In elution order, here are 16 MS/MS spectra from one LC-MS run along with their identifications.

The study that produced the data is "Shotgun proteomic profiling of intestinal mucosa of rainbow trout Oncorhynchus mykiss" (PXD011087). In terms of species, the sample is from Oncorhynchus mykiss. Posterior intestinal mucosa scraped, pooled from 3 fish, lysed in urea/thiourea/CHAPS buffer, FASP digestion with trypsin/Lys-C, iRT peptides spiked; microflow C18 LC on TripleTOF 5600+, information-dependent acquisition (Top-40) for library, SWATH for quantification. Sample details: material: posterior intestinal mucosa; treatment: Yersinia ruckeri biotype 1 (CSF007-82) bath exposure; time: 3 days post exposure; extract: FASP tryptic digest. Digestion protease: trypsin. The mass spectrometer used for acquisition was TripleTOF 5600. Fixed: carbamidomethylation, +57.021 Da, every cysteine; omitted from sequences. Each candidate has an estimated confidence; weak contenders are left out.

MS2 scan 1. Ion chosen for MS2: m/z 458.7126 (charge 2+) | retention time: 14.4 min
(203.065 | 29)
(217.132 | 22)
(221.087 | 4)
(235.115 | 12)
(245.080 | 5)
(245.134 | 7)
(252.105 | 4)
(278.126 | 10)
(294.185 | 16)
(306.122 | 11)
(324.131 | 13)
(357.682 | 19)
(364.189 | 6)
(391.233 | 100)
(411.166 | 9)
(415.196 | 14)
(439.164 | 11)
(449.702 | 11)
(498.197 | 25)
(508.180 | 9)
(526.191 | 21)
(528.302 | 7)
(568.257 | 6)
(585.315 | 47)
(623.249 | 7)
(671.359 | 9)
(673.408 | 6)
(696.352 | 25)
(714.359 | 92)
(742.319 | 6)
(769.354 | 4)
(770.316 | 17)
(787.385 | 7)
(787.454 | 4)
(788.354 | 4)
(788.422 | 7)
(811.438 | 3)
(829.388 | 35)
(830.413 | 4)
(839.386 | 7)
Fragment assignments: y3 at 391.233 | y6 at 714.359 | y5 at 585.315 | y7 at 829.388 | b2 at 203.065 | a5 at 498.197 | y6-H2O at 696.352 | b5 at 526.191 | y6²⁺ at 357.682 | b7 at 770.316 | y2 at 294.185 | y7²⁺ at 415.196 | EGH internal at 324.131 | p-H2O²⁺ at 449.702 | EGH-H2O internal at 306.122 | b5-H2O at 508.180 | b6 at 623.249 | y4 at 528.302 | a7 at 742.319
Rank 1: SDEGHPFK
Conf.: very strong, 99%

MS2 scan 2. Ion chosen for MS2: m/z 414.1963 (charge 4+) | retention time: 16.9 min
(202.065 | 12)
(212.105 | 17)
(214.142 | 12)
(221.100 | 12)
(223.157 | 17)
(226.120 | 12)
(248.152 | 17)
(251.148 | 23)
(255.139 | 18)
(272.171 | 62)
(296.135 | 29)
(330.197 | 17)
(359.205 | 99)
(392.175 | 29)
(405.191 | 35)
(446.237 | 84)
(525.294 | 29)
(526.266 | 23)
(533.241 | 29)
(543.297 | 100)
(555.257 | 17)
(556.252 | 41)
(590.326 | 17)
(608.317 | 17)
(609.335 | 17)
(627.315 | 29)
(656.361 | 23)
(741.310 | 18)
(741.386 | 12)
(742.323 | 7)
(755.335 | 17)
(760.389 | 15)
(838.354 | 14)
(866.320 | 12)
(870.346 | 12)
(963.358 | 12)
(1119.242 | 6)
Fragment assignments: y5 at 543.297 | y3 at 359.205 | y4 at 446.237 | y2 at 272.171 | b9²⁺ at 556.252 | y5-NH3 at 526.266 | y7-NH3 at 755.335 | y8-NH3 at 870.346
Rank 1: IQEHMKDNDPSSPR
Conf.: strong, 90%

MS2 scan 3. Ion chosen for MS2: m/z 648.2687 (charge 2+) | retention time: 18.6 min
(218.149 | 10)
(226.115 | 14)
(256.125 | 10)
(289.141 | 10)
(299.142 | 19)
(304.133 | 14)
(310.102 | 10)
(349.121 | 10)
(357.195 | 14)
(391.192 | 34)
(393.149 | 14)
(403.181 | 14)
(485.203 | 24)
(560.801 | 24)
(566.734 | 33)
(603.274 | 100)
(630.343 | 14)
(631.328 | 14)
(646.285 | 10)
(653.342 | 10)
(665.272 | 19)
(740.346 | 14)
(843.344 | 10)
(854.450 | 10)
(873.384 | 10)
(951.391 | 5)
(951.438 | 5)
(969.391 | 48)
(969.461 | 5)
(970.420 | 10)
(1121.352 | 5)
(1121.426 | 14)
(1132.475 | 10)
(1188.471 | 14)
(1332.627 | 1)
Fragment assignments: y5 at 603.274 | y9 at 969.391 | y3 at 391.192 | y10²⁺ at 566.734 | y9²⁺ at 485.203 | a2 at 299.142 | y6 at 740.346 | b10 at 1121.426 | y10 at 1132.475 | y9-H2O at 951.391
Rank 1: YYGGDHPDTDR
Conf.: very strong, 99%

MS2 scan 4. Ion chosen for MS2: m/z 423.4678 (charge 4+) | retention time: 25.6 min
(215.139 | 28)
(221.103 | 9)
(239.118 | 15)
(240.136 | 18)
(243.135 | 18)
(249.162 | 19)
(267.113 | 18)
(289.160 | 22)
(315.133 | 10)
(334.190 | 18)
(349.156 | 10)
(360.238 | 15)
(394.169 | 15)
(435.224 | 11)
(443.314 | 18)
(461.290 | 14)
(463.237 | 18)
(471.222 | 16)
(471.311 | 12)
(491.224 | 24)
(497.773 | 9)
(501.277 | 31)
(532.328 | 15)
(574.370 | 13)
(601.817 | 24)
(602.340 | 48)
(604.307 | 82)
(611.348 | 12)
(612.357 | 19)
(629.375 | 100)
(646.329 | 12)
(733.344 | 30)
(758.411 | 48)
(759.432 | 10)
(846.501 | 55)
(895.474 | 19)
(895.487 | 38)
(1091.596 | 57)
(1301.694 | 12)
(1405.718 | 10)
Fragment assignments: y6 at 629.375 | y10 at 1091.596 | y7 at 758.411 | y11-H2O²⁺ at 601.817 | y6-NH3 at 612.357 | y8 at 895.474 | PVH internal at 334.190 | b5 at 471.222 | y3 at 360.238 | y5 at 532.328 | y4 at 461.290 | y12²⁺ at 646.329 | y13 at 1405.718 | y9²⁺ at 497.773
Rank 1: DGINAEPVHEPATGRK
Conf.: very strong, 99%

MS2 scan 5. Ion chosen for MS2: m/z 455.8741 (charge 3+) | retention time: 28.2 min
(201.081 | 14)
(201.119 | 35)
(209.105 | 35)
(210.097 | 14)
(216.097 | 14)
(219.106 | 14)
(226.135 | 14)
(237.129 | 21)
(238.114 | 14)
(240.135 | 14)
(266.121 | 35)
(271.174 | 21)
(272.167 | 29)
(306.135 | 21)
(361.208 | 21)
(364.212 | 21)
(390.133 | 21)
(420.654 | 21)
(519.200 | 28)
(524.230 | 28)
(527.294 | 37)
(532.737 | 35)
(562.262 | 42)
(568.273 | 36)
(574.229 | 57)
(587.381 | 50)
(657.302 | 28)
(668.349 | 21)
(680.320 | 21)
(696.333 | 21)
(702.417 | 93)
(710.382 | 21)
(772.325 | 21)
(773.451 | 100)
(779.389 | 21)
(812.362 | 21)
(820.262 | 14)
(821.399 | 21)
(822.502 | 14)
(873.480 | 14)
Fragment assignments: y5 at 527.294 | y10²⁺ at 568.273 | y9²⁺ at 532.737 | y9-NH3²⁺ at 524.230 | y7 at 821.399
Rank 1: ETAENYMGHSVK
Conf.: strong, 90%

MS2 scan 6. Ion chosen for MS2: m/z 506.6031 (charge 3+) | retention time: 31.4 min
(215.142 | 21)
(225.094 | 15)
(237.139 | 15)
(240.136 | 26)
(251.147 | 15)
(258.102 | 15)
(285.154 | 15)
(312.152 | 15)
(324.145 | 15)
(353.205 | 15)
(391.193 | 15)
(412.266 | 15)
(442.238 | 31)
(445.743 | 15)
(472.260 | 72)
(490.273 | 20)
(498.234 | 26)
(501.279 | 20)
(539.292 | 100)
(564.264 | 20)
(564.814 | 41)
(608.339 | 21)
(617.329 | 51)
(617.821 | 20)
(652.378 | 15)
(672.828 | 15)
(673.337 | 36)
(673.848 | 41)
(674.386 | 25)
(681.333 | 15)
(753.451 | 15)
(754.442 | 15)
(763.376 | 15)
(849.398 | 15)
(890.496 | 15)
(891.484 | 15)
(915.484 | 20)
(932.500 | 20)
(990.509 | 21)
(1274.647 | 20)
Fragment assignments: y5 at 539.292 | y11²⁺ at 617.329 | y4 at 442.238 | b12²⁺ at 617.821 | y8²⁺ at 445.743 | y6 at 652.378 | b3 at 285.154 | b8-NH3 at 849.398
Rank 1: GNIETLHTLPASHK
Conf.: strong, 90%

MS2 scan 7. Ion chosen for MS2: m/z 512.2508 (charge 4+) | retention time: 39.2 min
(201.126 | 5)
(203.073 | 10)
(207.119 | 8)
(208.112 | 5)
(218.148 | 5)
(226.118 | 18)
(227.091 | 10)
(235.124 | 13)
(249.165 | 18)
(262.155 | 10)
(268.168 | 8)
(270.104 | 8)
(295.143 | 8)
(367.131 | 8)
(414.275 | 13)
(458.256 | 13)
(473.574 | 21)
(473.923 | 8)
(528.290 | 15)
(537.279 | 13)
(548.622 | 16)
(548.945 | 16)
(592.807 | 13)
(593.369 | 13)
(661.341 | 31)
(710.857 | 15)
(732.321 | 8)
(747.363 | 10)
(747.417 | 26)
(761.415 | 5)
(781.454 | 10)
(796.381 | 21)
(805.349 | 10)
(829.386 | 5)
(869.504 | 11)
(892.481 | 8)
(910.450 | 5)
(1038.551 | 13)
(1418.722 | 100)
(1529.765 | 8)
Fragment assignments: y12 at 1418.722 | y11²⁺ at 661.341 | y12³⁺ at 473.574 | PQ internal at 226.118 | y14³⁺ at 548.622 | y9²⁺ at 528.290 | y10²⁺ at 592.807 | y3 at 458.256 | y9-NH3 at 1038.551 | y7 at 869.504 | y6-NH3 at 781.454 | b3-H2O at 270.104 | y13-NH3 at 1529.765
Rank 1: EASDPQPHEGEAALRPWR
Conf.: strong, 90%
Species: Oncorhynchus mykiss

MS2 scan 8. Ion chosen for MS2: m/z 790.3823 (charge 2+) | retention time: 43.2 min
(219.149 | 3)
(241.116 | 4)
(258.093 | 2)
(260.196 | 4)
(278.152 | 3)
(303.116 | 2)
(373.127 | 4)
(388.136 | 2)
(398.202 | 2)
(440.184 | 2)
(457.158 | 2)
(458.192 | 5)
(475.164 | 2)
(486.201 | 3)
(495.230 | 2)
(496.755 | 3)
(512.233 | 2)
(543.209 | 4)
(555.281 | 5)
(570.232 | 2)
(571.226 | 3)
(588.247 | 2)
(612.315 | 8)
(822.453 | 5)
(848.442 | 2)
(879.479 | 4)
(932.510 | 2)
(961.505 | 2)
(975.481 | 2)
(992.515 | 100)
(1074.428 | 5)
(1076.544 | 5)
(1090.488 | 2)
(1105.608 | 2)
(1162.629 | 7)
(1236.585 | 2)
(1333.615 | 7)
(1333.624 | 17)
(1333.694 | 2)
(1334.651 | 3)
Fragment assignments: y11 at 1333.624 | y9 at 1076.544 | y2 at 260.196 | a2 at 219.149 | y7 at 848.442 | y10 at 1236.585 | y8 at 961.505
Rank 1: FVPCDISKEEDIK
Conf.: strong, 90%

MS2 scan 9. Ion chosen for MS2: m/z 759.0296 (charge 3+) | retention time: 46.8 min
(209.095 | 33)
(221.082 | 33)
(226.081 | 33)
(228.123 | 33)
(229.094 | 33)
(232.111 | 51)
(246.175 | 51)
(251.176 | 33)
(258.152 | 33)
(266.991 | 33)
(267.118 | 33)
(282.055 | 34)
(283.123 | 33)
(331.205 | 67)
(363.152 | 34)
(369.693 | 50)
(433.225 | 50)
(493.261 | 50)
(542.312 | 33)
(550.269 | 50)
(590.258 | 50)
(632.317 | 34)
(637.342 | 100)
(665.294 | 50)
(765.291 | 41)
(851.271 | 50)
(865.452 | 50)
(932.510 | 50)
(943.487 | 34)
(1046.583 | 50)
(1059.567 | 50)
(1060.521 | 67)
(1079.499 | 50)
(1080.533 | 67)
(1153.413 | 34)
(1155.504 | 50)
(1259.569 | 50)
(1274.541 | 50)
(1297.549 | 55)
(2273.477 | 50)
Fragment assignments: y5 at 637.342 | y11 at 1297.549 | b7²⁺ at 433.225 | b4 at 493.261 | b7 at 865.452 | y9 at 1155.504
Rank 1: RQAHLCVLAANCDEPMYVK
Conf.: strong, 90%

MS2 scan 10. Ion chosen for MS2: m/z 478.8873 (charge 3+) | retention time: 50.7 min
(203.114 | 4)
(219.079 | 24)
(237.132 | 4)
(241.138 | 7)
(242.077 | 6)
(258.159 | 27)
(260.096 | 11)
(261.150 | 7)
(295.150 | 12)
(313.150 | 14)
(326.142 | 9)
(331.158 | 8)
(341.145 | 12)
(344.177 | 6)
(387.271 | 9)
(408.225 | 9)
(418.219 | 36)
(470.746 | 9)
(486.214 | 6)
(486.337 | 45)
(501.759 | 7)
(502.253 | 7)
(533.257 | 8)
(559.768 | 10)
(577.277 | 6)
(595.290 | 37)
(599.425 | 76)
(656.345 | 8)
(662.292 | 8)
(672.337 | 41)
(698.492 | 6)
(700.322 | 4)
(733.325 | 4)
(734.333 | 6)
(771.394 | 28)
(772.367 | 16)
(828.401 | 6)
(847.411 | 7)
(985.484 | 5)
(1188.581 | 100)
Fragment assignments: y10 at 1188.581 | y3 at 418.219 | a2 at 219.079 | y5 at 662.292 | y8²⁺ at 501.759 | y7-H2O at 828.401 | y8-NH3 at 985.484 | y6 at 733.325
Rank 1: DMADRLAEDGWR
Conf.: strong, 90%
Species: Oncorhynchus mykiss
Probable second peptide in the scan: GDSVIVVLR [z=2] - y3 at 387.271 | y4 at 486.337 | y5 at 599.425 | y6 at 698.492

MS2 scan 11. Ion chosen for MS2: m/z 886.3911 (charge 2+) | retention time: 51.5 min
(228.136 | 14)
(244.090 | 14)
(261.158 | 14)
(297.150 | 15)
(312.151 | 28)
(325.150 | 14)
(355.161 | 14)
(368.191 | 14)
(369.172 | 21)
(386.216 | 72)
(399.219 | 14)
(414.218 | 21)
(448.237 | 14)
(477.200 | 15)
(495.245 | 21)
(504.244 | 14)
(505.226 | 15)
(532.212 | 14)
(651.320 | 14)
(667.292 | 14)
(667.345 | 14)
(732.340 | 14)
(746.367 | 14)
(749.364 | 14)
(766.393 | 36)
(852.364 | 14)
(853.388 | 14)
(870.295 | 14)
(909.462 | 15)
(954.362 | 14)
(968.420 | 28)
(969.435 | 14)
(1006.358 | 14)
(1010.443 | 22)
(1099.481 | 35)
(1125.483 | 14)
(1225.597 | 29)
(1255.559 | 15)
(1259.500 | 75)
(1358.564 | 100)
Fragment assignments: y12 at 1358.564 | y11 at 1259.500 | y7 at 766.393 | y10 at 1099.481 | y9 at 968.420 | b6-H2O at 495.245 | y5 at 504.244 | b3 at 244.090 | y7-NH3 at 749.364
Rank 1: AGDGIVCMSDVYGGTNR
Conf.: strong, 90%

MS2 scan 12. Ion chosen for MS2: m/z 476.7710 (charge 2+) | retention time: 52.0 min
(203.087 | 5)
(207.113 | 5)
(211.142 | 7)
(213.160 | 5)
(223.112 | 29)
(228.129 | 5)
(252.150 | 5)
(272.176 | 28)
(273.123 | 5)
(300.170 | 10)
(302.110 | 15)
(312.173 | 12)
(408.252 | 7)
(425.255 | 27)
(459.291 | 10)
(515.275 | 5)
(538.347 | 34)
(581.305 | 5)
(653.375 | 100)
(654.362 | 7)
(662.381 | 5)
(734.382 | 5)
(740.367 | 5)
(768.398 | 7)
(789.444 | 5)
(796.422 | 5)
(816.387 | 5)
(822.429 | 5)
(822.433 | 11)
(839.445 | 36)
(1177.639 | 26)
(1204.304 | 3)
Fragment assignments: y5 at 653.375 | y6 at 839.445 | y4 at 538.347 | a2 at 272.176 | y3 at 425.255 | WD internal at 302.110 | y2 at 312.173 | b2 at 300.170 | y6-NH3 at 822.429
Rank 1: LWDIIHR
Conf.: very strong, 99%

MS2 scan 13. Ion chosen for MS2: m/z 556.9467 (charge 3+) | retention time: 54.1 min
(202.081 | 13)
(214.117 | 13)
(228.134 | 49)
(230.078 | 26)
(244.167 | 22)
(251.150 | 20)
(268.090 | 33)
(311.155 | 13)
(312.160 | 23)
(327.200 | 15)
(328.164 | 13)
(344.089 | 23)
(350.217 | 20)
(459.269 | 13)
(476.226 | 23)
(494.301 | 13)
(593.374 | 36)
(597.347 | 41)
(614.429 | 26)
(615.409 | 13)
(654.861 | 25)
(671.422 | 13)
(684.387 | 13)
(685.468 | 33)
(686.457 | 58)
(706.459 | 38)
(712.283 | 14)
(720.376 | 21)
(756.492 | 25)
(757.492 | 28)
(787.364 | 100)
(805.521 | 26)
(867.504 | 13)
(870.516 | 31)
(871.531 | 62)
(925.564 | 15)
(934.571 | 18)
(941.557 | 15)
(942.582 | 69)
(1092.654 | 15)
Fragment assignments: y11²⁺ at 597.347 | y6 at 706.459 | y5 at 593.374 | y7 at 805.521 | b2 at 230.078 | y12²⁺ at 654.861 | b3-NH3 at 344.089 | y2 at 244.167 | y13²⁺ at 720.376 | IVH internal at 350.217 | y8 at 934.571 | y10 at 1092.654 | a2 at 202.081 | y8-NH3²⁺ at 459.269 | y4 at 494.301
Rank 1: DNMDTGTEVIVHLPK
Conf.: very strong, 99%
Species: Oncorhynchus mykiss

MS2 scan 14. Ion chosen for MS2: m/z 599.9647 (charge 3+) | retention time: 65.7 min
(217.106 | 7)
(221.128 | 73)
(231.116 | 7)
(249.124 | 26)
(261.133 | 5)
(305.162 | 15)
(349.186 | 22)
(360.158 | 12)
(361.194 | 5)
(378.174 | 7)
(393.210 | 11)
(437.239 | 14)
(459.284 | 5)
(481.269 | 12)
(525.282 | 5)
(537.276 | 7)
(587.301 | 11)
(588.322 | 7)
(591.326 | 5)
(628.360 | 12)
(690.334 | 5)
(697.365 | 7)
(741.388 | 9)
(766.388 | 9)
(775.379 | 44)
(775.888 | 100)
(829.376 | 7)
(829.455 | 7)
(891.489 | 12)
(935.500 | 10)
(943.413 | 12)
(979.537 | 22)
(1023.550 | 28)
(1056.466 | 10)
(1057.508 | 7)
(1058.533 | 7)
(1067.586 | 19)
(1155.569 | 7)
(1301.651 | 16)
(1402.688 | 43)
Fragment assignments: a2 at 221.128 | y12²⁺ at 775.379 | y11 at 1402.688 | b2 at 249.124 | y10 at 1301.651 | y7-NH3 at 943.413 | y12-H2O²⁺ at 766.388 | b2-H2O at 231.116 | y6-NH3 at 829.376 | b3-H2O at 378.174 | y4 at 588.322 | y8²⁺ at 537.276 | y9-NH3 at 1155.569 | y3 at 459.284
Rank 1: TFFTEVLNEEERQR
Conf.: strong, 90%

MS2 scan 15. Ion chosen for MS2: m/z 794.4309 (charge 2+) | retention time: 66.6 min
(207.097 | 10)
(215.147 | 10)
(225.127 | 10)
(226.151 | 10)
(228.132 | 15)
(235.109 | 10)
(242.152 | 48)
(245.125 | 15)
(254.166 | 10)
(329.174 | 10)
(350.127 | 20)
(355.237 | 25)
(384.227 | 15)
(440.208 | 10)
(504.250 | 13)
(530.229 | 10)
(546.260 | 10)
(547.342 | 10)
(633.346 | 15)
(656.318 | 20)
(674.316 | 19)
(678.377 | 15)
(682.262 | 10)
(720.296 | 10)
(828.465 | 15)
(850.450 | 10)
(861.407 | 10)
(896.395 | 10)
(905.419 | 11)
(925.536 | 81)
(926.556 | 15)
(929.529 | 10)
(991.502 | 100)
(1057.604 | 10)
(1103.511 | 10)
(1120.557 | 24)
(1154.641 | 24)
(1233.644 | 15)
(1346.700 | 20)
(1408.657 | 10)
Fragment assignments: y8 at 991.502 | b2 at 242.152 | b3 at 355.237 | y9 at 1120.557 | y11 at 1346.700 | y10 at 1233.644 | y4 at 504.250 | y9-NH3 at 1103.511 | b2-NH3 at 225.127
Rank 1: LQLLEPFDKWNGK
Conf.: strong, 90%

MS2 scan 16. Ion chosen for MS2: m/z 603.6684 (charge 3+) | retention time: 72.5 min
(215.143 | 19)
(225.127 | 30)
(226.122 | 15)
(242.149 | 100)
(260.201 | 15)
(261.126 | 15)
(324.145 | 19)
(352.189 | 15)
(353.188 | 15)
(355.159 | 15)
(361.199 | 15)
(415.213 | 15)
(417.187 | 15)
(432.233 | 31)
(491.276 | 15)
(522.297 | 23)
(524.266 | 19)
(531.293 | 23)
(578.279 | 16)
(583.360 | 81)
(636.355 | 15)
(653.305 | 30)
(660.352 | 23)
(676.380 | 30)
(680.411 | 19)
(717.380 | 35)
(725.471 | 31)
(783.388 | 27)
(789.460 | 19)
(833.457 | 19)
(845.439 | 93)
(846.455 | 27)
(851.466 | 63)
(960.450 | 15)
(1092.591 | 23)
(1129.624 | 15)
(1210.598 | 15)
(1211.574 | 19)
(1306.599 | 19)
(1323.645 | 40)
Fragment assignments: IGA internal at 242.149 | y7 at 845.439 | b5 at 583.360 | b8 at 851.466 | y12-H2O at 1323.645 | y5 at 717.380 | y3 at 432.233 | b6 at 680.411 | b8-H2O at 833.457 | y2 at 361.199 | y3-NH3 at 415.213
Rank 1: RVVLDPNGIGAWVAWR
Conf.: strong, 90%